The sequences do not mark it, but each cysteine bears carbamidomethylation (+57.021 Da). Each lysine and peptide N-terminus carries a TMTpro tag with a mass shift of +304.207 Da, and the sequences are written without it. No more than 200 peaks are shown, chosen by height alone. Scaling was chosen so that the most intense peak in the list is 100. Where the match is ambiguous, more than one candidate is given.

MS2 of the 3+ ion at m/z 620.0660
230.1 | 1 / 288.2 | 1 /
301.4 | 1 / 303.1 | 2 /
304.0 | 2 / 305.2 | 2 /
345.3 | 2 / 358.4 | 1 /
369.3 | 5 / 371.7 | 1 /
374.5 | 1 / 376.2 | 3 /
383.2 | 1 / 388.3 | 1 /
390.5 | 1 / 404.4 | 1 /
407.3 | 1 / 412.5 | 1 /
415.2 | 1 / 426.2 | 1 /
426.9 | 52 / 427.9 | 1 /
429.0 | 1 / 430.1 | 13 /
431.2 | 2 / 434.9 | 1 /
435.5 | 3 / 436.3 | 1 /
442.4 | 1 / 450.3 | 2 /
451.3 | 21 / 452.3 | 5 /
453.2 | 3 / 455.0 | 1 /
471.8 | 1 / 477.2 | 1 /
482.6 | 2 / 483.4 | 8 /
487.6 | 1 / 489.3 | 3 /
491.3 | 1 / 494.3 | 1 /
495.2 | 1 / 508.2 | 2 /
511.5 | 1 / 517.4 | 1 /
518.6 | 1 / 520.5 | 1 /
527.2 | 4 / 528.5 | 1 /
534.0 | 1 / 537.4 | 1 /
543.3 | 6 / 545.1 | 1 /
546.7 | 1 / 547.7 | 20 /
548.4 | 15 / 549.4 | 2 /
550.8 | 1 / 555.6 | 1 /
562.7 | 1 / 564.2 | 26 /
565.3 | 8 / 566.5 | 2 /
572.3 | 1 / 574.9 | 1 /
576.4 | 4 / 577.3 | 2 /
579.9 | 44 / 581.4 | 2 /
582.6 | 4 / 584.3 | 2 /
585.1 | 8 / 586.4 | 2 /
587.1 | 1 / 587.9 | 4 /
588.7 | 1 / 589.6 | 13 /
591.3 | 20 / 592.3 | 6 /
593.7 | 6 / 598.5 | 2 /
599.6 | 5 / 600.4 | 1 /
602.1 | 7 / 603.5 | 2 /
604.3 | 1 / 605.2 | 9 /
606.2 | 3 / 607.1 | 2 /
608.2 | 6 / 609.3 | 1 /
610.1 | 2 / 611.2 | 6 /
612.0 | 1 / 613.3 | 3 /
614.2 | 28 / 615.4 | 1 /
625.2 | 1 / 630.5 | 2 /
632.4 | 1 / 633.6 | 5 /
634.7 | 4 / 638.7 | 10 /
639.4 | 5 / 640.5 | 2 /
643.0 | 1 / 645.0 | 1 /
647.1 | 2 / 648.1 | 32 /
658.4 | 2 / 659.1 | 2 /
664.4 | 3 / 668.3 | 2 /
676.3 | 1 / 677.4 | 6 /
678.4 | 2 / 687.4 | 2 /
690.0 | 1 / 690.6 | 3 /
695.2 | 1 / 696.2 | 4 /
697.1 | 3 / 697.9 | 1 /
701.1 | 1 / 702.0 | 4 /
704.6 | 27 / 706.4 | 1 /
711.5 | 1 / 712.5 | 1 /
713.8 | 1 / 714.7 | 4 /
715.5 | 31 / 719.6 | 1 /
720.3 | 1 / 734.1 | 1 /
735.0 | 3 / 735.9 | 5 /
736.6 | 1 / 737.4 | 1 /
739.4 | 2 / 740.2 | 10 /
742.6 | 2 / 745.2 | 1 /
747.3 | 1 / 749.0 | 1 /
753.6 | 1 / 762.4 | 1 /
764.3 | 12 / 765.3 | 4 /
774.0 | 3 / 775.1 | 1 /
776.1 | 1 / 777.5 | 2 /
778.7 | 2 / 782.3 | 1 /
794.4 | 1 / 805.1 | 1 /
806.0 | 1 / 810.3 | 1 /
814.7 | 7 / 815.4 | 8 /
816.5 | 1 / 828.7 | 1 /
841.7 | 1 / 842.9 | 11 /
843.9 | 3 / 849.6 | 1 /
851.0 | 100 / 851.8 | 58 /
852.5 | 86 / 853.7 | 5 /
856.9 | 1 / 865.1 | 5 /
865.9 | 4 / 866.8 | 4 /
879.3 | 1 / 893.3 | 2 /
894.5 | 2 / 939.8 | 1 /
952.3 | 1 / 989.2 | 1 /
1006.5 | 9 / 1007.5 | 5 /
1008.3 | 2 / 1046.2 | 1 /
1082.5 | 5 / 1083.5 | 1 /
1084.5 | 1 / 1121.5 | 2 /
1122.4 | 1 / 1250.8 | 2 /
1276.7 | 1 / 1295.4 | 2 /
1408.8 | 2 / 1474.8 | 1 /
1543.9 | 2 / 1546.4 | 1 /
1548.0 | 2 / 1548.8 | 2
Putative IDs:
- KDLESIIK [99%]
Modifications: only the fixed ones; Elemental formula: C66[13C]21H151N13[15N]6O23; Mass error: +0.3 ppm; Intensity explained: 38%; Cleavages seen: 7 of 7; Protein match: Nebulette (NEBL, O76041); Location: 451-458; Protein's organism: Homo sapiens
Marked peaks:
b2 852.5
b2++ 426.9
b6++ 648.1
precursor-H2O+++ 614.2
b7++ 704.6
y2 564.2
y1 451.3
b4++ 547.7
b5++ 591.3
y4 764.3
b6-H2O++ 638.7
y6 1006.5
b3++ 483.4
y2 13C 565.3
y3 677.4
y6 13C 1007.5
y1 13C 452.3
b1++ 369.3
y4 13C 765.3
y5 893.3
y3 13C 678.4
y5 13C 894.5

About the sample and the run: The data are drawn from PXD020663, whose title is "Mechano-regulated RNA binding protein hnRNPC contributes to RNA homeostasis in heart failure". The sample derives from Homo sapiens. Enzymatic digestion was performed using trypsin. Run on Orbitrap Fusion Lumos, fragmented with CID. MS2 resolution: low (0.5 m/z tolerance).